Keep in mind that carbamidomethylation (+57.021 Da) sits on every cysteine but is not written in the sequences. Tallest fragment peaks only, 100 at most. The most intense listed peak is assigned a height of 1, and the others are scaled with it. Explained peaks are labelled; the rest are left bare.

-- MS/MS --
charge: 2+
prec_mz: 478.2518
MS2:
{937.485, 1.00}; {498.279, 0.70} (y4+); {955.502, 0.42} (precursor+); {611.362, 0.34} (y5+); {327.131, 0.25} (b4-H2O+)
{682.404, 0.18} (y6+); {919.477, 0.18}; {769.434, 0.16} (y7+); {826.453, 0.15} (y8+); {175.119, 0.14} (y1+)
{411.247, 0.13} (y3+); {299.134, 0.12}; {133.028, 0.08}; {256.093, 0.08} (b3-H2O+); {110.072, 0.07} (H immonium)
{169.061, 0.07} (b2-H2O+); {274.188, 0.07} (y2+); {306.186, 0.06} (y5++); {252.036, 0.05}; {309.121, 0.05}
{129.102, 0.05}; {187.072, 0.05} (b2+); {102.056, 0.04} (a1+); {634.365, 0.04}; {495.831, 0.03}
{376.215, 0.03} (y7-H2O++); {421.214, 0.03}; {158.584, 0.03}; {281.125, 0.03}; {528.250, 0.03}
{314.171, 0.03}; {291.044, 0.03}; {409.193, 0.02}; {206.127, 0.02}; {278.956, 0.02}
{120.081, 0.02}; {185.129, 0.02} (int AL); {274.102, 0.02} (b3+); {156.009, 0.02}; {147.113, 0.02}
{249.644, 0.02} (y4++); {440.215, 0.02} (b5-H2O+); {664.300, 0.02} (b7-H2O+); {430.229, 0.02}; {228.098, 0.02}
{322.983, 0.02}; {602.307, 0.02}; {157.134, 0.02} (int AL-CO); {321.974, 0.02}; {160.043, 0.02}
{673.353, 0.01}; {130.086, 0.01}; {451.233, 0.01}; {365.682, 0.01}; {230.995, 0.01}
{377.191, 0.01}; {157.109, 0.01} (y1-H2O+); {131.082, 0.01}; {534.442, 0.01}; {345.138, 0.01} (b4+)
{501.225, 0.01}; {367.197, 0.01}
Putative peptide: EGSALSHVR [99%]
Modified residues: none
Chemical formula: C39H66N14O14
Calculated mass: 954.4883 Da
Intensity explained: 59%
Cleavages seen: 8 of 8
From protein: Protein LSM12 (LSM12, Q3MHD2)
Taxon: Homo sapiens
Neutral mass: 954.489 Da
Stretches of unproven order: none

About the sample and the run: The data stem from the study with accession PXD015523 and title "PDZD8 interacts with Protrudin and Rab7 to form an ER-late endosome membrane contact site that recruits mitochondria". Sampled organism(s): Homo sapiens. DSP-crosslinked HCT116 lysates; antibody pull-down on protein G magnetic beads, on-column trypsin digestion, C18 StageTips; 50 cm PepMap column, 140 min gradient, Q Exactive Plus, data-dependent top-10 HCD; MaxQuant/Andromeda peak lists. The sample: strain: HCT116; material: cells; treatment: DSP crosslinking; extract: immunoprecipitation, on-bead tryptic digest. Enzyme used for proteolysis: trypsin. Acquisition instrument: Q Exactive Plus. Note that fragments of known charge are reported as if singly charged.